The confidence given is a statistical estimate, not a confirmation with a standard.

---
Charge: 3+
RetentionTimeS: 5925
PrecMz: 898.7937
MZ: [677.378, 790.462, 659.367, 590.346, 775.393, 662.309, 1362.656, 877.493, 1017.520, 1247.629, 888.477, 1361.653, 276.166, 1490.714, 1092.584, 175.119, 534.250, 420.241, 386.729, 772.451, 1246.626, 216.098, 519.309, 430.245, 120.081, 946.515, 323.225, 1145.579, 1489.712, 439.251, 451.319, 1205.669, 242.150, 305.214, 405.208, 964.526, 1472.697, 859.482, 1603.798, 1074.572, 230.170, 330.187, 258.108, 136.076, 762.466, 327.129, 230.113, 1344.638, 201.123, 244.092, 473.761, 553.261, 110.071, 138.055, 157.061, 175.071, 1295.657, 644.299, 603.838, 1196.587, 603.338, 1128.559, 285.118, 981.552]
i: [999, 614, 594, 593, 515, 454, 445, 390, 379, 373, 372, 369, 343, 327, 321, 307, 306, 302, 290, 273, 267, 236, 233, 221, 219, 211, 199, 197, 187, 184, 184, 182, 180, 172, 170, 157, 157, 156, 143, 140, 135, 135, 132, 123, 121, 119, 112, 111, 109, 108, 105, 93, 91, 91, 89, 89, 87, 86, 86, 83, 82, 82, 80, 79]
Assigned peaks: 175.119: y(1), 276.166: y(2), 405.208: y(3), 534.250: y(4), 662.309: y(5), 775.393: y(6), 888.477: y(7), 1017.520: y(8), 1145.579: y(9), 1246.626: y(10), 1361.653: y(11), 1489.712: y(12), 420.241: b(1), 519.309: b(2), 590.346: b(3), 677.378: b(4), 790.462: b(5), 877.493: b(6), 964.526: b(7), 1092.584: b(8), 1205.669: b(9), 644.299: y(5)-H2O, 1128.559: y(9)-NH3, 1472.697: y(12)-NH3, 659.367: b(4)-H2O, 772.451: b(5)-H2O, 859.482: b(6)-H2O, 946.515: b(7)-H2O, 1074.572: b(8)-H2O, 762.466: a(5), 157.061: int. SS-H2O, 175.071: int. SS, 201.123: int. SL, 216.098: int. SQ, 230.113: int. TQ, 242.150: int. QL, 244.092: int. QD, 258.108: int. QE, 305.214: tag ion, 1247.629: y(10) iso1, 1362.656: y(11) iso1, 1490.714: y(12) iso1
Best match: [TMTpro]-DVASLSSQLQDTQELLQEETR
Est. probability: 0.99
Next best: none close
PTMs: a TMTpro tag on the N-terminus
Matched intensity: 80%
Backbone bonds with an ion: 20 of 20
Protein match: Myosin-11 (MYH11, P35749)
Residues: 1309-1329

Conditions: Sample: Homo sapiens. Peptides were produced with trypsin as the protease. These are HCD spectra acquired on Orbitrap Exploris 480.